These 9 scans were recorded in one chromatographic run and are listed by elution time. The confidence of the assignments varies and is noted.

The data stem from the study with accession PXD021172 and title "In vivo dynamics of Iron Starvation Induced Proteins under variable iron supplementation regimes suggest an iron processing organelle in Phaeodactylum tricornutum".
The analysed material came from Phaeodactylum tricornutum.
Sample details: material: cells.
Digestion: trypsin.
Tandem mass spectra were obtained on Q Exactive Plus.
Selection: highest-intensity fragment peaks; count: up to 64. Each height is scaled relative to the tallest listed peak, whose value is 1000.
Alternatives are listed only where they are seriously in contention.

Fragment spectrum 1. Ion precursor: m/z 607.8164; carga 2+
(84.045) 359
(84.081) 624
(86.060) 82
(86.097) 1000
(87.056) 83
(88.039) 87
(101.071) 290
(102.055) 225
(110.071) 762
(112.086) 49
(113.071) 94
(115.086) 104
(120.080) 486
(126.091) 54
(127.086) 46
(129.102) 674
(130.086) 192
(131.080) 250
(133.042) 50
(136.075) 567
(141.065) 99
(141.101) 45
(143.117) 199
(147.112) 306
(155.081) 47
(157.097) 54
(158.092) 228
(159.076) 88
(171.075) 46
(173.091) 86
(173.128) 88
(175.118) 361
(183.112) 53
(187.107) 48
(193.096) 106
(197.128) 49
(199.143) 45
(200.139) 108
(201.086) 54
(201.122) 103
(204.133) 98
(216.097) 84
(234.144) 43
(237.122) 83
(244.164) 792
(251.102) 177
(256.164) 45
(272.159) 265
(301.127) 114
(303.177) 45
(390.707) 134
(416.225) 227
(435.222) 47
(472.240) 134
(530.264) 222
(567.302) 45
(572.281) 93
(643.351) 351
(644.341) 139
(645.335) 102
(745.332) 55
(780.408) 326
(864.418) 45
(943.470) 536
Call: [Carbamidomethyl]-TIYHLNPSGR 85%
From protein: S-adenosylmethionine synthase (PHATRDRAFT_bd913, B7S466)
Species: Phaeodactylum tricornutum
Interpreted peaks:
* 86.097 = immonium L/I
* 87.056 = immonium N
* 110.071 = immonium H
* 112.086 = immonium R-NH3
* 131.080 = a(1)+
* 136.075 = immonium Y
* 158.092 = y(1)-NH3+
* 159.076 = b(1)+
* 175.118 = y(1)+
* 244.164 = a(2)+
* 272.159 = b(2)+
* 301.127 = internal YH
* 390.707 = y(7)++
* 416.225 = y(4)+
* 435.222 = b(3)+
* 472.240 = y(8)++
* 530.264 = y(5)+
* 572.281 = b(4)+
* 643.351 = y(6)+
* 780.408 = y(7)+
* 943.470 = y(8)+

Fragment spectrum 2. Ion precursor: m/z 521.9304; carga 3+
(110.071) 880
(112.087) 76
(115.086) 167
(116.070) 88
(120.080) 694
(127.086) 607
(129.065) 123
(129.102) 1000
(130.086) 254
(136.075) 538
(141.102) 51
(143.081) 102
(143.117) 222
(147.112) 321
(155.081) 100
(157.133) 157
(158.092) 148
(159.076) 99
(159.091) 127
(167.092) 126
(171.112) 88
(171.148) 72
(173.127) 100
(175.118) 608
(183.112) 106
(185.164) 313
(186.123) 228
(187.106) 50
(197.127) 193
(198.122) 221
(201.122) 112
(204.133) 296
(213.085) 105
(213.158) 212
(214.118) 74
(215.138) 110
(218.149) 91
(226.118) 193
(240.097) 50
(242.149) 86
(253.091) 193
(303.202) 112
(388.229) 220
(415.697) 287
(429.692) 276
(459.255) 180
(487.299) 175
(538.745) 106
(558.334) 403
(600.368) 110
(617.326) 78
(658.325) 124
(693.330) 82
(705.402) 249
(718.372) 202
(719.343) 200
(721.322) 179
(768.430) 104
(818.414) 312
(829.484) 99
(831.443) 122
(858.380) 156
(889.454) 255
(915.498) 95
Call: SNDRFTHFAVAAAR picked at isotope +1 75%
Interpreted peaks:
* 110.071 = immonium H
* 112.087 = immonium R-NH3
* 120.080 = immonium F
* 158.092 = y(1)-NH3+
* 175.118 = y(1)+
* 214.118 = internal AAA
* 242.149 = internal AVA
* 388.229 = y(4)+
* 429.692 = b(7)++
* 487.299 = y(5)+
* 538.745 = b(9)++
* 558.334 = y(6)+
* 693.330 = a(6)+
* 705.402 = y(7)+
* 721.322 = b(6)+
* 858.380 = b(7)+

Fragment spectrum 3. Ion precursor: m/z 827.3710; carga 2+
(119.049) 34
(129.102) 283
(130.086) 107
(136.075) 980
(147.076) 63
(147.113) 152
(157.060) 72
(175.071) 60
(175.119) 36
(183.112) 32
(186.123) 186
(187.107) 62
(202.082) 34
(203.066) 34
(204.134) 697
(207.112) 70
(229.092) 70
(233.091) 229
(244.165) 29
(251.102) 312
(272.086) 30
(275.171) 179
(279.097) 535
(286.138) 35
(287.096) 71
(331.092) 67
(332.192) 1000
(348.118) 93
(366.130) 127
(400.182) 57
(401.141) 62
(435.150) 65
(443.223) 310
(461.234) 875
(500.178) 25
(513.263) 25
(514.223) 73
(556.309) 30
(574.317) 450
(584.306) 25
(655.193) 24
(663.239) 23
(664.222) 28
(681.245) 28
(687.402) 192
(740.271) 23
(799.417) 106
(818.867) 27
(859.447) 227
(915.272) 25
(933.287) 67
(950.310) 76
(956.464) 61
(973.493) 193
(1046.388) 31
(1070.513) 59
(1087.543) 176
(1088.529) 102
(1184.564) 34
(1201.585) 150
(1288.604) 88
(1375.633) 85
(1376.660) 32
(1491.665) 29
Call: YDSSNNND[Carbamidomethyl]LIEGAGK 90%
Interpreted peaks:
* 129.102 = y(1)-H2O+
* 130.086 = y(1)-NH3+
* 136.075 = immonium Y
* 147.076 = internal SS-CO
* 147.113 = y(1)+
* 157.060 = internal SS-H2O
* 175.071 = internal SS
* 186.123 = y(2)-H2O+
* 187.107 = y(2)-NH3+
* 202.082 = internal SN
* 203.066 = internal DS
* 204.134 = y(2)+
* 229.092 = internal NN
* 251.102 = a(2)+
* 275.171 = y(3)+
* 279.097 = b(2)+
* 286.138 = internal D[Carbamidomethyl]L
* 287.096 = internal ND[Carbamidomethyl]
* 332.192 = y(4)+
* 348.118 = b(3)-H2O+
* 366.130 = b(3)+
* 400.182 = internal ND[Carbamidomethyl]L
* 401.141 = internal NND[Carbamidomethyl]
* 435.150 = b(4)-H2O+
* 443.223 = y(5)-H2O+
* 461.234 = y(5)+
* 513.263 = internal ND[Carbamidomethyl]LI
* 514.223 = internal NND[Carbamidomethyl]L
* 556.309 = y(6)-H2O+
* 574.317 = y(6)+
* 663.239 = b(6)-H2O+
* 664.222 = b(6)-NH3+
* 681.245 = b(6)+
* 687.402 = y(7)+
* 859.447 = y(8)+
* 950.310 = b(8)-NH3+
* 956.464 = y(9)-NH3+
* 973.493 = y(9)+
* 1070.513 = y(10)-NH3+
* 1087.543 = y(10)+
* 1201.585 = y(11)+
* 1288.604 = y(12)+
* 1375.633 = y(13)+

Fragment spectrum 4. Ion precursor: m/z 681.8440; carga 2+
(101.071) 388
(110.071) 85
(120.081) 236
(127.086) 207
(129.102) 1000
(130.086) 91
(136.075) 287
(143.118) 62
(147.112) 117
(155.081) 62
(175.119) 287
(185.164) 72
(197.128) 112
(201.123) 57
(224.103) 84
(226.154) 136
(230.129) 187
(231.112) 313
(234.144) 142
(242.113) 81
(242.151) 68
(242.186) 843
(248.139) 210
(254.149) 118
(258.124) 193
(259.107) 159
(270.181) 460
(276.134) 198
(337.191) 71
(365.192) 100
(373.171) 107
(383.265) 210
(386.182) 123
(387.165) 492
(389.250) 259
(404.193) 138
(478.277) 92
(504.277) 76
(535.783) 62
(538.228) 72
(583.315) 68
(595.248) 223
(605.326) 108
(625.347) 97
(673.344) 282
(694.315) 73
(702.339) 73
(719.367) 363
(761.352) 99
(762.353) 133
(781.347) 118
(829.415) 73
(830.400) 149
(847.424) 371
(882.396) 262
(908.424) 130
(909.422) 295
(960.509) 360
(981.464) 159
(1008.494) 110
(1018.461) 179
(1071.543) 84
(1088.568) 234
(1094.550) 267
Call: GPSLVFGASGEQGR picked at isotope +1 55%
Interpreted peaks:
* 101.071 = immonium Q
* 120.081 = immonium F
* 127.086 = a(2)+
* 155.081 = b(2)+
* 175.119 = y(1)+
* 224.103 = b(3)-H2O+
* 242.113 = b(3)+
* 337.191 = b(4)-H2O+
* 761.352 = y(8)+
* 762.353 = y(8)+ isotope
* 908.424 = y(9)+
* 909.422 = y(9)+ isotope

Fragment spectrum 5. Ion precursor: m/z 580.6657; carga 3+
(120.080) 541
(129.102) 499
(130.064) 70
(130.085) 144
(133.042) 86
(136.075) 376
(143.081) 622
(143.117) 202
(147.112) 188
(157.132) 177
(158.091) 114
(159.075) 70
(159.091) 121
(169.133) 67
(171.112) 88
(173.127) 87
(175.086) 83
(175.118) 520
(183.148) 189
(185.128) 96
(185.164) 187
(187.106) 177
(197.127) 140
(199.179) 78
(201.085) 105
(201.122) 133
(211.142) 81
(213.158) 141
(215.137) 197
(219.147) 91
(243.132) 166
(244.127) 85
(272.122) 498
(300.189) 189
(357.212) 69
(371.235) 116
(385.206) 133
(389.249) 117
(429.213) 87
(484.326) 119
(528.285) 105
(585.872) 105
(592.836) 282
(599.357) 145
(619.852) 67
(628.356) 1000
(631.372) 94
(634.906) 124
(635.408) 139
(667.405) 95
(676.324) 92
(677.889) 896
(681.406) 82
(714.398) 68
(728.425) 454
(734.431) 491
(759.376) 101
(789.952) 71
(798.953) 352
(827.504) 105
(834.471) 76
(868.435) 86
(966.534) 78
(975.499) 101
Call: AAELVASNRVPIEITR picked at isotope +1 99%
From protein: Uncharacterized protein (PHATRDRAFT_48404, B7G707)
Species: Phaeodactylum tricornutum
Interpreted peaks:
* 143.081 = b(2)+
* 143.117 = internal VA-CO
* 158.091 = y(1)-NH3+
* 159.075 = internal AS
* 169.133 = internal VP-CO
* 171.112 = internal VA
* 175.118 = y(1)+
* 183.148 = internal PI-CO
* 185.164 = internal LV-CO
* 197.127 = internal VP
* 201.085 = internal AE
* 211.142 = internal PI
* 213.158 = internal LV
* 215.137 = internal IT
* 243.132 = internal EL
* 244.127 = a(3)+
* 272.122 = b(3)+
* 357.212 = a(4)+
* 371.235 = y(3)-H2O+
* 385.206 = b(4)+
* 389.249 = y(3)+
* 592.836 = y(10)++
* 628.356 = y(11)++
* 631.372 = y(5)+
* 677.889 = y(12)++
* 728.425 = y(6)+
* 734.431 = y(13)++
* 789.952 = y(14)-H2O++
* 798.953 = y(14)++
* 834.471 = y(15)++

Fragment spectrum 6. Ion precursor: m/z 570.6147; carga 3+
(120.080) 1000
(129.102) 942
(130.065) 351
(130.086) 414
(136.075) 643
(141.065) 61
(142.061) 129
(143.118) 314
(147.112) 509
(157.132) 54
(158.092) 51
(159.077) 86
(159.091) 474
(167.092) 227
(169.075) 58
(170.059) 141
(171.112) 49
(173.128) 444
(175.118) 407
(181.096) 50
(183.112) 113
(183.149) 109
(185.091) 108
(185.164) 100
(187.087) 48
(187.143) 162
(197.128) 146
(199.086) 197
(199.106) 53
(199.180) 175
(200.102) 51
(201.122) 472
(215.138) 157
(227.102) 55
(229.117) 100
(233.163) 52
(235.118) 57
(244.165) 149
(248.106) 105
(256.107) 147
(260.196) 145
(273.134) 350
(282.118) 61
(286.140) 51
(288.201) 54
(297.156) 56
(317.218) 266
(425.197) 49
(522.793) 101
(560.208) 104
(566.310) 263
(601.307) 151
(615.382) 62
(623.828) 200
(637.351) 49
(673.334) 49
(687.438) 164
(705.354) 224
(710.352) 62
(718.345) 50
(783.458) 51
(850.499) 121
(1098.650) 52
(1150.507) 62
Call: NWYDSH[Carbamidomethyl]YGVTIGLK 75%
Interpreted peaks:
* 129.102 = y(1)-H2O+
* 130.086 = y(1)-NH3+
* 136.075 = immonium Y
* 147.112 = y(1)+
* 159.091 = immonium W
* 260.196 = y(2)+
* 273.134 = a(2)+
* 317.218 = y(3)+
* 522.793 = y(9)++
* 560.208 = internal YDSH[Carbamidomethyl]
* 566.310 = y(10)++
* 623.828 = y(11)++
* 687.438 = y(7)+
* 705.354 = y(12)++
* 850.499 = y(8)+

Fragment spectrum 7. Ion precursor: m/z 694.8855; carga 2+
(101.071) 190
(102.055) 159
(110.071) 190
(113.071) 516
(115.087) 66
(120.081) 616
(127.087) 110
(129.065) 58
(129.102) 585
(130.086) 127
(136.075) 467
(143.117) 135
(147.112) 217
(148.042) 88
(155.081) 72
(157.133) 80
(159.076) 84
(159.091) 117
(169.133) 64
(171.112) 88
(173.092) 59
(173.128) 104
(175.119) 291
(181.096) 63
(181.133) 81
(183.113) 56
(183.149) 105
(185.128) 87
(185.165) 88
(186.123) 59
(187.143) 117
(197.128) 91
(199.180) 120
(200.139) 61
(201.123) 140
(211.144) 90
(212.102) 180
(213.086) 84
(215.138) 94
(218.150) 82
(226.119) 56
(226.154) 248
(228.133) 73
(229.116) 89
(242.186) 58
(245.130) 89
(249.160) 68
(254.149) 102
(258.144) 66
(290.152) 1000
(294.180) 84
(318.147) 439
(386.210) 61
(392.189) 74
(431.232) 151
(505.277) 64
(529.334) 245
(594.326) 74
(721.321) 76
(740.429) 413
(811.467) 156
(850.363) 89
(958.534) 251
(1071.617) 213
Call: [Carbamidomethyl]-M[Oxidation]IIFAPNPTIAK 65%
Interpreted peaks:
* 120.081 = immonium F
* 129.102 = y(1)-H2O+
* 130.086 = y(1)-NH3+
* 147.112 = y(1)+
* 200.139 = y(2)-H2O+
* 201.123 = y(2)-NH3+
* 218.150 = y(2)+
* 254.149 = b(2)-CH4SO+
* 290.152 = a(2)+
* 318.147 = b(2)+
* 431.232 = b(3)+
* 529.334 = y(5)+
* 594.326 = internal PNPTIA
* 740.429 = y(7)+
* 811.467 = y(8)+
* 958.534 = y(9)+
* 1071.617 = y(10)+

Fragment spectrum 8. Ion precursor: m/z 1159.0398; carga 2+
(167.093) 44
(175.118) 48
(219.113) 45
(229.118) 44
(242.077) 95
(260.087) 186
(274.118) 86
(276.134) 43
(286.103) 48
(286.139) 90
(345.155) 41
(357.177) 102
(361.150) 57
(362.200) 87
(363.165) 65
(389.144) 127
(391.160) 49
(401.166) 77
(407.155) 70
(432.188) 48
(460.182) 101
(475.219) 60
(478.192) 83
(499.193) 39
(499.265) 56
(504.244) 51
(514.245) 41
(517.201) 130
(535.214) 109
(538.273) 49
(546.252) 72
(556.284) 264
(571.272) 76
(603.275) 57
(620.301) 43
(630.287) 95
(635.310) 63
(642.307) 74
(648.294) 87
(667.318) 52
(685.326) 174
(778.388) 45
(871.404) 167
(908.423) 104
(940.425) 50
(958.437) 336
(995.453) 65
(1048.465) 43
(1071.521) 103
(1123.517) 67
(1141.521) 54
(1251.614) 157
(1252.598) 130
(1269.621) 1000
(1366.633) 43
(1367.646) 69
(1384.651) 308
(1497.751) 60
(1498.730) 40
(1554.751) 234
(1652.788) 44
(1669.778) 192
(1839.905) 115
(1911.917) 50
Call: DGSFAGLDGLDPTLSWEH[Carbamidomethyl]SQK 75%
Interpreted peaks:
* 219.113 = internal FA
* 229.118 = internal LD
* 242.077 = b(3)-H2O+
* 260.087 = b(3)+
* 274.118 = internal SW
* 276.134 = internal FAG
* 286.139 = internal GLD
* 357.177 = internal AGLD
* 362.200 = y(3)+
* 363.165 = internal GSFA
* 389.144 = b(4)-H2O+
* 401.166 = internal DGLD
* 407.155 = b(4)+
* 460.182 = b(5)-H2O+
* 478.192 = b(5)+
* 517.201 = b(6)-H2O+
* 535.214 = b(6)+
* 538.273 = y(4)-H2O+
* 556.284 = y(4)+
* 620.301 = a(7)+
* 630.287 = b(7)-H2O+
* 635.310 = y(10)++
* 648.294 = b(7)+
* 667.318 = y(5)-H2O+
* 685.326 = y(5)+
* 871.404 = y(6)+
* 940.425 = y(7)-H2O+
* 958.437 = y(7)+
* 1048.465 = b(11)+
* 1071.521 = y(8)+
* 1251.614 = y(10)-H2O+
* 1252.598 = y(10)-NH3+
* 1269.621 = y(10)+
* 1366.633 = y(11)-H2O+
* 1367.646 = y(11)-H2O+ isotope
* 1384.651 = y(11)+
* 1554.751 = y(13)+
* 1669.778 = y(14)+

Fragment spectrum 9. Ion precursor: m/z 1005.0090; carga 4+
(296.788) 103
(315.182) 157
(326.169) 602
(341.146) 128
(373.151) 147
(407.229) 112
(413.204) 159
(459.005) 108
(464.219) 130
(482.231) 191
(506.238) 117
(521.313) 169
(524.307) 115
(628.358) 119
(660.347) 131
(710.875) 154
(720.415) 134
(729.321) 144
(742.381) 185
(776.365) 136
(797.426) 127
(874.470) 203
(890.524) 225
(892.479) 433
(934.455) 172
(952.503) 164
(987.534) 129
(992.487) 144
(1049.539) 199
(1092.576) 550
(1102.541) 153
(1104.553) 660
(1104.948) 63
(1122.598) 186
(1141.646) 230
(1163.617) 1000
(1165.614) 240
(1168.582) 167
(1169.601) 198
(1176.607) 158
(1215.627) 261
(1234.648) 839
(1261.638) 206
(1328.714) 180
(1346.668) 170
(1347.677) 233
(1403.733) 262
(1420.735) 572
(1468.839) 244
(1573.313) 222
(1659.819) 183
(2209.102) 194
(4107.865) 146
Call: DAWPVESSPELLAVWKPQYDVNAWAASDAVQAAFKR picked at isotope +1 90%
From protein: NmrA-like domain-containing protein (PTTT1_LOCUS7629, A0A8J9S3J2)
Species: Phaeodactylum tricornutum
Interpreted peaks:
* 315.182 = internal WK
* 326.169 = internal PVE
* 373.151 = b(3)+
* 413.204 = internal PVES
* 521.313 = y(4)+
* 524.307 = internal PELLA
* 710.875 = y(13)++
* 720.415 = y(6)+
* 890.524 = y(8)+
* 987.534 = y(9)-H2O+
* 1092.576 = y(10)+
* 1104.553 = y(20)++
* 1163.617 = y(11)+
* 1168.582 = y(21)++
* 1234.648 = y(12)+
* 1261.638 = y(22)++
* 1346.668 = y(24)++
* 1403.733 = y(13)-NH3+
* 1420.735 = y(13)+
* 1659.819 = y(30)++